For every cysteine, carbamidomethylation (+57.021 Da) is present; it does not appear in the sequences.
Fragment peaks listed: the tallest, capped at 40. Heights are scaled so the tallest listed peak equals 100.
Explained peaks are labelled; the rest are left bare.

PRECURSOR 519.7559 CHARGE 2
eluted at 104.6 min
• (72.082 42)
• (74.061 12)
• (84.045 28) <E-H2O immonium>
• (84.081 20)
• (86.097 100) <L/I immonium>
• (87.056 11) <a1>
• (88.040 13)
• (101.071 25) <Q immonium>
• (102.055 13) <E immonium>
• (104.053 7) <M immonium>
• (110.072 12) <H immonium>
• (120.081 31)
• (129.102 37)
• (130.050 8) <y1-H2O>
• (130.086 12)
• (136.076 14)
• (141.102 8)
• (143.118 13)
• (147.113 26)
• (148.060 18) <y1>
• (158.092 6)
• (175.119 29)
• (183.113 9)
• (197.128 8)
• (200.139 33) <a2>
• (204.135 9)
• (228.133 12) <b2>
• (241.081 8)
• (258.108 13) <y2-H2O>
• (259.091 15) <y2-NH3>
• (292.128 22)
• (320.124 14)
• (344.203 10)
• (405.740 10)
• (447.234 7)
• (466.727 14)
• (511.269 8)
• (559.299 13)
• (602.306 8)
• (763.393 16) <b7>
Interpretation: NLLHGPMQE
P(correct): 0.60
Also possible: something else (0.40)

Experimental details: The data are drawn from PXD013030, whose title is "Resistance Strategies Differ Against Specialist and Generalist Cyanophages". Sample details: organism: Synechococcus; treatment: cyanophage infection. Digest: trypsin. Acquisition: HCD on Q Exactive.